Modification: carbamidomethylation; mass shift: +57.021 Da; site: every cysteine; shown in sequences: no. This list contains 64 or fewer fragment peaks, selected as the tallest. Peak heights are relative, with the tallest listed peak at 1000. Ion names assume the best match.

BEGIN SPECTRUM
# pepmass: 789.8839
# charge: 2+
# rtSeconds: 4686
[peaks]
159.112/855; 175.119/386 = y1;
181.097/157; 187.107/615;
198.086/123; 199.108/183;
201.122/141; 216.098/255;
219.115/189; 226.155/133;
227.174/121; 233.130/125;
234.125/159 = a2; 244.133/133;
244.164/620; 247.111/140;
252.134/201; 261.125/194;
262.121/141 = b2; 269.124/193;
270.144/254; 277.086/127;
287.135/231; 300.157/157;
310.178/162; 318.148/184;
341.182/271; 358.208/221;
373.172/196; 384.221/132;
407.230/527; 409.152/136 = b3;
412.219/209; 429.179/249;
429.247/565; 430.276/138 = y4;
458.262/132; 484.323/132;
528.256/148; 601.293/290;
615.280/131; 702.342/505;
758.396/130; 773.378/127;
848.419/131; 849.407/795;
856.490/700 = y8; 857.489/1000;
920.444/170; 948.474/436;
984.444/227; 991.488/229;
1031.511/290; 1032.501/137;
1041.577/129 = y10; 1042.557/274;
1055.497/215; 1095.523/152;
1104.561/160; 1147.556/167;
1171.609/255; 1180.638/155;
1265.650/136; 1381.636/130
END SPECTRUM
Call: NFM(ox)EGQPSIEAAIR
Probability: 90%
Other possibilities: n/a
Mods: oxidation on M3
Theoretical neutral mass: 1577.7508 Da
Intensity explained: 11%
Backbone bonds with an ion: 6 of 13
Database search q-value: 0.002
Organism: Cupriavidus metallidurans
Order not shown by the fragments: N1-F2, G5-Q6, P7-E10, A11-I13

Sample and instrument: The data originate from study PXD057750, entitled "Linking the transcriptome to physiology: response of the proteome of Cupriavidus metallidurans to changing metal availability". Organism: Cupriavidus metallidurans CH34. Conditions of this sample: medium: Tris-buffered mineral salt medium with sodium gluconate. Peptides were produced with trypsin as the protease. Instrument and fragmentation method: Orbitrap Exploris 480, HCD.